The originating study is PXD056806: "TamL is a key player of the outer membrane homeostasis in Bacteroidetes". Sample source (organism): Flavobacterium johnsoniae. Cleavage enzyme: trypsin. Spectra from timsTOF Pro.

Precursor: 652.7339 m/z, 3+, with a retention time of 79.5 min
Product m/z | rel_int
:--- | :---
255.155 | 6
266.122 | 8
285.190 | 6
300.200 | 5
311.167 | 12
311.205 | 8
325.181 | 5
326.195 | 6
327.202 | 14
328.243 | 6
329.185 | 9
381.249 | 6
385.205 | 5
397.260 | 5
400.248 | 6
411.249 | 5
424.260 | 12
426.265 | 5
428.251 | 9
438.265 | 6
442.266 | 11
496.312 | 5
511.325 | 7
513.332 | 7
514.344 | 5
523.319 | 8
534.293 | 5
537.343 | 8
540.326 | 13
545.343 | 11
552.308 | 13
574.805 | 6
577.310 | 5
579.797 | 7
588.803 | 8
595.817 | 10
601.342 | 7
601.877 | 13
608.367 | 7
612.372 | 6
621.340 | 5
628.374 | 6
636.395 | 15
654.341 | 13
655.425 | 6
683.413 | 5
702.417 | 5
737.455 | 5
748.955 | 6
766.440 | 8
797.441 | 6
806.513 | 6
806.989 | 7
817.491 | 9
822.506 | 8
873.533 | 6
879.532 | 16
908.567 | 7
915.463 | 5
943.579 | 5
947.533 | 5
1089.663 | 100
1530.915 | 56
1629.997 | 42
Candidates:
1) AAAIVGSLALPLLSAAVYKK	firm, 99%
Chemical formula: C92H158N22O24
Calculated mass: 1955.1819 Da
Error: -1.1 ppm
Share of listed intensity explained: 48%
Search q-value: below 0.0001
Precursor neutral mass: 1955.180 Da
Assignments: b4 (327.202), b5 (426.265), y3 (438.265), y4 (537.343), y10^2 (545.343), b7-H2O (552.308), y11^2 (601.877), y5 (608.367), b8 (683.413), y14^2 (737.455), y7 (766.440), y16-NH3^2 (806.989), y8 (879.532), y10 (1089.663), y15 (1530.915), y16 (1629.997)